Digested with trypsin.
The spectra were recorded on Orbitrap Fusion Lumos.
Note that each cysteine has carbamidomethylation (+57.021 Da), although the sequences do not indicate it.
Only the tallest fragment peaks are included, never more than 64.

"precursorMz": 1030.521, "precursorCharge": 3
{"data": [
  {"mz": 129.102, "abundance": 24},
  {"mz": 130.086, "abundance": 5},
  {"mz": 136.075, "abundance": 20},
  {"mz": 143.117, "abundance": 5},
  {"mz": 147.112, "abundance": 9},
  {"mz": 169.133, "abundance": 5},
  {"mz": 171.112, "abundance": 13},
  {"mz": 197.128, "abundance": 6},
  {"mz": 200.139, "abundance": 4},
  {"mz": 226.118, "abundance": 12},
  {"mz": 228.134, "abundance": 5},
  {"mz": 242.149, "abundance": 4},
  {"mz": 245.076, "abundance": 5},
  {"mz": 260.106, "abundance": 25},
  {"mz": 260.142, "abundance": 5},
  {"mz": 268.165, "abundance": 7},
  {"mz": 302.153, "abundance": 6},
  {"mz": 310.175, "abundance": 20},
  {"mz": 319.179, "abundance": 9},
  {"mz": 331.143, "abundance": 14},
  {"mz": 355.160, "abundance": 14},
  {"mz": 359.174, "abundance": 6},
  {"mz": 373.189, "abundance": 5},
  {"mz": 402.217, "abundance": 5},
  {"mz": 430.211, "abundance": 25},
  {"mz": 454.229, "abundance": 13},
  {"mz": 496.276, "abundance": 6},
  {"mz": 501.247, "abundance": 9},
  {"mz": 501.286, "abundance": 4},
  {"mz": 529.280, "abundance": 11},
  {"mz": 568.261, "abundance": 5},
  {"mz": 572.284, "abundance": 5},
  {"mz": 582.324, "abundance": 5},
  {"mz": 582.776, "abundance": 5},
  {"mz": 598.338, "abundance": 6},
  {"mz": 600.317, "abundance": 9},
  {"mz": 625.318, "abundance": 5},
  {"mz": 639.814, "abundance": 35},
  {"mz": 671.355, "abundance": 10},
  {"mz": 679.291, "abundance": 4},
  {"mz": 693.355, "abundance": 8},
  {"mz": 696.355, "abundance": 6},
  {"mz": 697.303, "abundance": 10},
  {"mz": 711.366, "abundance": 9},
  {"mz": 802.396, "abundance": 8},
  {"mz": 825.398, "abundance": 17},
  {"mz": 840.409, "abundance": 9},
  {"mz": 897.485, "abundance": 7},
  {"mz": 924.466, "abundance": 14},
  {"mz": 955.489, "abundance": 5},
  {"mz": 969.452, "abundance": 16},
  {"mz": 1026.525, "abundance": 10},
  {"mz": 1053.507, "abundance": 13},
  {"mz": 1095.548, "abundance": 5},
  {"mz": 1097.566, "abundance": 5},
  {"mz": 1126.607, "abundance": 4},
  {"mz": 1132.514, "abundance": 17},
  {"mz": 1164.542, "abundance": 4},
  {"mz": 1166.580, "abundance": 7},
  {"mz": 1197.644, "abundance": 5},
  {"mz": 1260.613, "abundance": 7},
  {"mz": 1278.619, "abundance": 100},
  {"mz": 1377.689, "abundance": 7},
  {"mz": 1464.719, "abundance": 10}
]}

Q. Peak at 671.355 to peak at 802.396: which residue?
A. The separation is 131.041, consistent with methionine (M) at residue mass 131.040.

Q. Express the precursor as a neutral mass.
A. 3088.541 Da [(m/z − 1.00728) × 3].

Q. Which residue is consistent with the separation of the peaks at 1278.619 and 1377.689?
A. The distance between the peaks is 99.070, which fits the residue mass of valine (V), 99.068.

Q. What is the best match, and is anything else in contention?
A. VAMQVAAMKPVALDEASVPQEVKEEEYK (99%)

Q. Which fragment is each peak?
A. 1278.62 y10; 639.81 y10^2+; 430.21 b4; 260.11 MQ internal; 129.10 y1-18; 310.18 y2; 136.08 immonium Y; 825.40 y6; 355.16 PQE internal; 331.14 AMQ internal; 924.47 y7; 454.23 VPQE internal; 171.11 b2; 1053.51 y8; 226.12 PQ internal; 529.28 b5; 697.30 y5; 1464.72 y12; 671.36 b7; 147.11 y1; 600.32 b6; 711.37 PQEVKE internal; 802.40 b8; 268.17 PVA internal; 1377.69 y11; 1260.61 y10-18; 496.28 PVALD internal; 359.17 MQV internal; 302.15 b3; 197.13 PV internal; 582.32 PQEVK internal; 568.26 y4; 169.13 PV-28 internal; 130.09 y1-17; 260.14 MK internal; 1197.64 b12; 582.78 y9-17^2+; 143.12 a2; 625.32 PVALDE internal; 245.08 DE internal; 373.19 VAAM internal; 402.22 a4; 228.13 QV internal; 242.15 VAA internal; 200.14 QV-28 internal; 1126.61 b11; 1164.54 y9-17; 679.29 y5-18; 501.29 a5

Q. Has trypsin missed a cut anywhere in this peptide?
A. The enzyme failed to cut after K23, giving a count of 1.

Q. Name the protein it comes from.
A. Elongation factor Ts (tsf, A0AAD1BI84), residues 183 to 210.

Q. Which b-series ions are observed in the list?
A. b2, b3, b4, b5, b6, b7, b8, b11 and b12.